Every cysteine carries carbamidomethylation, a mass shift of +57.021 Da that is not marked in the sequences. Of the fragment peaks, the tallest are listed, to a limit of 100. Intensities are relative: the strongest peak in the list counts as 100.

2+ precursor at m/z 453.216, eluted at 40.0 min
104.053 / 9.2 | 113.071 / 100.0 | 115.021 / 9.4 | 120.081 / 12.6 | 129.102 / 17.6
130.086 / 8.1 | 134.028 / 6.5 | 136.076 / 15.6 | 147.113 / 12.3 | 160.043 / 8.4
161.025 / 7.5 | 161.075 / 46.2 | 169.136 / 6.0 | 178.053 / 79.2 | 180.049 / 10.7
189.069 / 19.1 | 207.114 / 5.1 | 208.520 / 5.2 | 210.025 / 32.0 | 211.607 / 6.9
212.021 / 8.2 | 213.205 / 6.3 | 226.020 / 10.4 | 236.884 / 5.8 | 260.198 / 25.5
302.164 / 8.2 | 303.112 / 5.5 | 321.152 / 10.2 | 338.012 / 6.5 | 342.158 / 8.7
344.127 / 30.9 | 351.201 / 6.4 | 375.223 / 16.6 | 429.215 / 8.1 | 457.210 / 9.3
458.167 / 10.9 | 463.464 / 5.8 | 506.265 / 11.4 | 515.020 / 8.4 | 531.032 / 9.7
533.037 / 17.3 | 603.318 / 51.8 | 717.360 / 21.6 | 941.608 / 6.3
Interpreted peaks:
- y1 +K, 147.113
- y2 +L, 260.198
- y3 +D, 375.223
- y4 +M, 506.265
- y5 +P, 603.318
- y5++, 302.164
- y6 +N, 717.360
- b2 +GM, 189.069
- b3 +N, 303.112
- y1-H2O, 129.102
- y1-NH3, 130.086
- a2, 161.075
- int(PMD), 344.127
- int(PMDL), 457.210
- int(NPMD), 458.167
- imm(M), 104.053
Matches:
* GMNPMDLK (very strong)
PTMs: none; Formula: C37H64N10O12S2; Observed mass: 904.417 Da; Order not shown by the fragments: G1-M2

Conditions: Proteolysis: trypsin. MS instrument: Q Exactive | fragmentation: HCD.